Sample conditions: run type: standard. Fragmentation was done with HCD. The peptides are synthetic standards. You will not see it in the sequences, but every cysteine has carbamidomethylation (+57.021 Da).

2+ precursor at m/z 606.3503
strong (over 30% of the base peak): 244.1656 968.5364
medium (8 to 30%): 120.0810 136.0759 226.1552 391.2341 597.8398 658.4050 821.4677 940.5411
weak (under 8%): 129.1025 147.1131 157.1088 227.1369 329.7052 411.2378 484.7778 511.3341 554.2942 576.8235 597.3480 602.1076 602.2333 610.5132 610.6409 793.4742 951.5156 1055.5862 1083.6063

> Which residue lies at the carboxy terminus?
That is lysine (K).

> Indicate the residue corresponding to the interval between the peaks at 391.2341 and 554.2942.
The peaks are 163.0601 apart, matching tyrosine (Y) with residue mass 163.0633.

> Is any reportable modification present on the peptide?
No reportable modification.

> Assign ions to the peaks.
* 244.17 = y2
* 968.54 = b8
* 821.47 = b7
* 120.08 = imm(F)
* 940.54 = a8
* 658.41 = b6
* 226.16 = y2-H2O
* 391.23 = y3
* 597.84 = p-NH3^2+
* 136.08 = imm(Y)
* 129.10 = y1-H2O
* 147.11 = y1
* 793.47 = a7
* 411.24 = b7^2+
* 511.33 = b5
* 554.29 = y4
* 597.35 = p-H2O^2+
* 1055.59 = y9
* 329.71 = b6^2+
* 227.14 = y2-NH3
* 951.52 = b8-NH3

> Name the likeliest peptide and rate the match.
RVIAAFYFPK (0.99)